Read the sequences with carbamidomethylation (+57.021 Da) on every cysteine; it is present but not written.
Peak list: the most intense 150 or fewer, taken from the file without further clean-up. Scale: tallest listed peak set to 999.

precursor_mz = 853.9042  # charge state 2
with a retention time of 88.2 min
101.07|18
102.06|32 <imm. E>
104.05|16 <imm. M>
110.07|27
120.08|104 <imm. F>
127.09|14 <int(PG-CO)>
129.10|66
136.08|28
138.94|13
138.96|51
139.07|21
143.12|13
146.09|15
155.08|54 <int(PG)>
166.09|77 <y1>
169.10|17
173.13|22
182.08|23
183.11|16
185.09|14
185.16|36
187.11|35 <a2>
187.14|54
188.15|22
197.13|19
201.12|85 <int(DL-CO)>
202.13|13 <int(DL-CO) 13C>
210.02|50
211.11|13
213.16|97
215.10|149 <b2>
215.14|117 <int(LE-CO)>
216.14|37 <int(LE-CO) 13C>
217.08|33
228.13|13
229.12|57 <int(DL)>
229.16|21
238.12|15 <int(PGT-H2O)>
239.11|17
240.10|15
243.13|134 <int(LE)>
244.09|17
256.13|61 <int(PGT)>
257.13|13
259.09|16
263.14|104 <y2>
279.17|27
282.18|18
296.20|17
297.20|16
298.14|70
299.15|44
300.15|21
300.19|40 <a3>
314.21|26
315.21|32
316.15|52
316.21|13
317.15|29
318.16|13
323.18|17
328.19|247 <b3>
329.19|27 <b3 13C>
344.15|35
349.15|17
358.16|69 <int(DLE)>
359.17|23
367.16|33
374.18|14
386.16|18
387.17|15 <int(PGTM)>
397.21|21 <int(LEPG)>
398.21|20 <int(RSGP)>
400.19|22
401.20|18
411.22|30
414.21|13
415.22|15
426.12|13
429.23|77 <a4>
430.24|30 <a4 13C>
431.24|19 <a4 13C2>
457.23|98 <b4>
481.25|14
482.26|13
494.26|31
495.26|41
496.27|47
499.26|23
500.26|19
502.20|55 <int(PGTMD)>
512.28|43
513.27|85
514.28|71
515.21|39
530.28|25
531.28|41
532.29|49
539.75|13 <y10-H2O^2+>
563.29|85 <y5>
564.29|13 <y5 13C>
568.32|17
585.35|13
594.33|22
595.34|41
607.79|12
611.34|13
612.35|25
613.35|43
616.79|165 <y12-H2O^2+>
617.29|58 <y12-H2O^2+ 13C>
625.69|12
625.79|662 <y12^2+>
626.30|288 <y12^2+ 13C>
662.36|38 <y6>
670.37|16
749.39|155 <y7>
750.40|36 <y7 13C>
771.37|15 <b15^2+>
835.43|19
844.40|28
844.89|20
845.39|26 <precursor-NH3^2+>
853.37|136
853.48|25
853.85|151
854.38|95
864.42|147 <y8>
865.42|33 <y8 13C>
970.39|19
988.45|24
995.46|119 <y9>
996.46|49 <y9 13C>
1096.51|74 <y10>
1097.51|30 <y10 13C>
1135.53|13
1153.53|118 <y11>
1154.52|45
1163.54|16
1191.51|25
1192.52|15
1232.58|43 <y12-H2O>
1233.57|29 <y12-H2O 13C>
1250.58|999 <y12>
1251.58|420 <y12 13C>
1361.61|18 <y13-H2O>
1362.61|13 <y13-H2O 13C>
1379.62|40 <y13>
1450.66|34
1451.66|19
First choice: VDLEPGTMDSVRSGPF (confidence 0.99)
Modified residues: none | Monoisotopic mass: 1705.7981 Da | Bonds covered: 12 of 15 | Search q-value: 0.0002 | Measured neutral mass: 1705.794 Da

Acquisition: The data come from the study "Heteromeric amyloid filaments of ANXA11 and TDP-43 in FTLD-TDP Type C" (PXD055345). Biological source: Homo sapiens. Conditions of this sample: material: prefrontal cortex, sarkosyl-insoluble filament extract; clinical group: FTLD-TDP type C; extract: sarkosyl-insoluble, chymotrypsin digest; fraction: 2. Digestion protease: chymotrypsin. Setup: Q Exactive Plus, HCD.